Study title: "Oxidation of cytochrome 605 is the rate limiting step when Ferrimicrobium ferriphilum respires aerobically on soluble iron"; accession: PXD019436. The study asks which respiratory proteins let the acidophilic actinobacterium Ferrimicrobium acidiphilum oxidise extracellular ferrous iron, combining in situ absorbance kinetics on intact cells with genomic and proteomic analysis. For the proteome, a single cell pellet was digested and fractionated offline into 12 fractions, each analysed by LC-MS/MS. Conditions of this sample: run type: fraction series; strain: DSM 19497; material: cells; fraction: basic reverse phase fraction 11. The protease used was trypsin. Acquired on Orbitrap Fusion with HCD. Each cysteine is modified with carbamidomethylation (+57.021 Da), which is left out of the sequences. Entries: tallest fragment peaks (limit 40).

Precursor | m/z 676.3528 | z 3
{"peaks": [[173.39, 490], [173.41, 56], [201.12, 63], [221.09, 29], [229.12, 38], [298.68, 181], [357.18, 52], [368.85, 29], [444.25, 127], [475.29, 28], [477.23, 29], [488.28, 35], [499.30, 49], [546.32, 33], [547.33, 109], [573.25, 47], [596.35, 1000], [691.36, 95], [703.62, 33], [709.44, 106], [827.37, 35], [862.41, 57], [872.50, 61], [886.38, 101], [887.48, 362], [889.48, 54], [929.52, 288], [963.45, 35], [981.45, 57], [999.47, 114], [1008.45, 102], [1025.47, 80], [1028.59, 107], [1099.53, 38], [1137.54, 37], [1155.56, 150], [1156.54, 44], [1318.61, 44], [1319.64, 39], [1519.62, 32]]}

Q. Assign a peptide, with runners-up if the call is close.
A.
#1 DLQTDPESIVGYLPGPAVR, probability 99%

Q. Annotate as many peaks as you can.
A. 499.30 y5, 596.35 y6, 298.68 y6++, 709.44 y7, 872.50 y8, 929.52 y9, 1028.59 y10, 229.12 b2, 357.18 b3, 573.25 b5, 886.38 b8, 999.47 b9, 1155.56 b11, 1318.61 b12, 981.45 b9-H2O, 1137.54 b11-H2O, 201.12 a2, 221.09 GY internal

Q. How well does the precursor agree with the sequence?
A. m/z (calc) = 676.3530; error = -0.3 ppm.